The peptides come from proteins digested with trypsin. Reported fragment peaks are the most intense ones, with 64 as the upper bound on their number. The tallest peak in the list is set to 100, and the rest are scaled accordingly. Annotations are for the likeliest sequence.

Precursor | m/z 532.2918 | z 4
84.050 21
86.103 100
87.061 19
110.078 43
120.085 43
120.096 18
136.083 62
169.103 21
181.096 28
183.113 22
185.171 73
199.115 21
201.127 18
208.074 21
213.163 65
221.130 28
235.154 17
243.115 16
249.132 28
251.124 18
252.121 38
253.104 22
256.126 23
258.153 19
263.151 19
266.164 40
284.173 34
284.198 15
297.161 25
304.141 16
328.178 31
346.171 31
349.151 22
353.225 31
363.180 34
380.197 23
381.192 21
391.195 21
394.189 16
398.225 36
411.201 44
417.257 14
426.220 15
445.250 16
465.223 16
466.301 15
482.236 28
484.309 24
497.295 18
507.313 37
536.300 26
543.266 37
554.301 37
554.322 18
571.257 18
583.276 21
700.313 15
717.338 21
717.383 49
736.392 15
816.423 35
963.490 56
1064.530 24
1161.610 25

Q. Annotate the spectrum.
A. 284.173 -> y2 | 398.225 -> y3 | 497.295 -> y4 | 554.301 -> y5 | 717.383 -> y6 | 816.423 -> y7 | 963.490 -> y8 | 1064.530 -> y9 | 1161.610 -> y10 | 213.163 -> b2 | 484.309 -> b5 | 266.164 -> y2-H2O | 381.192 -> y3-NH3 | 700.313 -> y6-NH3 | 466.301 -> b5-H2O | 185.171 -> a2 | 256.126 -> int. SAP | 297.161 -> int. PAQ | 411.201 -> int. PAQN | 445.250 -> int. PTFV | 482.236 -> int. PAQNA

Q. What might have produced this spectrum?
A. VIISAPAQNAPTFVYGVNHK
Confidence: confident, 99%
Also possible: none close

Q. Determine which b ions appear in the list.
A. b2 and b5.